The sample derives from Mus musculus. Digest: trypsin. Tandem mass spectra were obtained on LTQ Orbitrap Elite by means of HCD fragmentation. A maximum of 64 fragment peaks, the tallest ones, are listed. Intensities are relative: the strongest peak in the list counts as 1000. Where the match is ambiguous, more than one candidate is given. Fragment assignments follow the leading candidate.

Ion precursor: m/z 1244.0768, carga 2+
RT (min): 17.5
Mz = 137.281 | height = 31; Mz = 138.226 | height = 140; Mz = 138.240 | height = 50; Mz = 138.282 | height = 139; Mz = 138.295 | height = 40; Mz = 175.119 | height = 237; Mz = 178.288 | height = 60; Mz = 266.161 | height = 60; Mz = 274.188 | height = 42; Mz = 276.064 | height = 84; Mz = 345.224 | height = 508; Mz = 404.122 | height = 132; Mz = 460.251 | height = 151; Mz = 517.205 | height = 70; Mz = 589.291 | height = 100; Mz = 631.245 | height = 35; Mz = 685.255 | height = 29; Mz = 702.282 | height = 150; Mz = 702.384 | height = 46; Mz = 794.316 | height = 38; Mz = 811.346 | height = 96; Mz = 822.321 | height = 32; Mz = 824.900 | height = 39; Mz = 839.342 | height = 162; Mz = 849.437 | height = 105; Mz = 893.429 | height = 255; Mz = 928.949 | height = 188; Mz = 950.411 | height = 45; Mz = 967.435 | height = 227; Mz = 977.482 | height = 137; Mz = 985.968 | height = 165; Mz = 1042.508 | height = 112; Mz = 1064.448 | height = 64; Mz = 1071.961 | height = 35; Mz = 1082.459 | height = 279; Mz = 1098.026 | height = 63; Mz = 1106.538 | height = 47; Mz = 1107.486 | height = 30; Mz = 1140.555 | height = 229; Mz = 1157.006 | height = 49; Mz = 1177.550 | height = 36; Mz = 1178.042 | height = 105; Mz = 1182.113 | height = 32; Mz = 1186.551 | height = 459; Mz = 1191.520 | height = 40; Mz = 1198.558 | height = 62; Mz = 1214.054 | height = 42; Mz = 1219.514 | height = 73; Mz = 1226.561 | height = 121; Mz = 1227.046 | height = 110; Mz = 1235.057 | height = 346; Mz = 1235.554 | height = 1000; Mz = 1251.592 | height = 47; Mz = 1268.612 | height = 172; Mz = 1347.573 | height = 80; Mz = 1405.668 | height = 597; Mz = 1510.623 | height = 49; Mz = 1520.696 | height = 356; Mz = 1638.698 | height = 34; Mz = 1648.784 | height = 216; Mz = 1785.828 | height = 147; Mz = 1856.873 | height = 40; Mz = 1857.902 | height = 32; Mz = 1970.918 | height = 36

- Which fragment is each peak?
  175.119 -> y1 +R | 274.188 -> y2 +V | 345.224 -> y3 +A | 460.251 -> y4 +D | 589.291 -> y5 +E | 702.384 -> y6 +L | 849.437 -> y7 +F | 977.482 -> y8 +Q | 1140.555 -> y9 +Y | 1268.612 -> y10 +Q | 1405.668 -> y11 +H | 1520.696 -> y12 +D | 1648.784 -> y13 +K | 824.900 -> y13++ | 1785.828 -> y14 +H | 893.429 -> y14++ | 1856.873 -> y15 +A | 928.949 -> y15++ | 1970.918 -> y16 +N | 985.968 -> y16++ | 1042.508 -> y17++ +L | 1106.538 -> y18++ +Q | 1186.551 -> y19++ +C[Carbamidomethyl] | 276.064 -> b2 +DC[Carbamidomethyl] | 404.122 -> b3 +Q | 517.205 -> b4 +L | 631.245 -> b5 +N | 702.282 -> b6 +A | 839.342 -> b7 +H | 967.435 -> b8 +K | 1082.459 -> b9 +D | 1219.514 -> b10 +H | 1347.573 -> b11 +Q | 1510.623 -> b12 +Y | 1638.698 -> b13 +Q | 1071.961 -> b17++ | 1107.486 -> b18++ +A | 1157.006 -> b19++ +V | 1251.592 -> y10-NH3 | 1098.026 -> y18-NH3++ | 1177.550 -> y19-H2O++ | 1178.042 -> y19-NH3++ | 685.255 -> b6-NH3 | 822.321 -> b7-NH3 | 950.411 -> b8-NH3 | 1064.448 -> b9-H2O | 811.346 -> b13-NH3++ | 1191.520 -> a10 | 1235.057 -> precursor-H2O++ | 1235.554 -> precursor-NH3++

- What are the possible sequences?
    DC[Carbamidomethyl]QLNAHKDHQYQFLEDAVR: 99%

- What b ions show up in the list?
  b2, b3, b4, b5, b6, b7, b8, b9, b10, b11, b12, b13, b17, b18 and b19.

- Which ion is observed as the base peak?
  You are looking at precursor-NH3++ at m/z 1235.554, which corresponds to the whole peptide after loss of ammonia.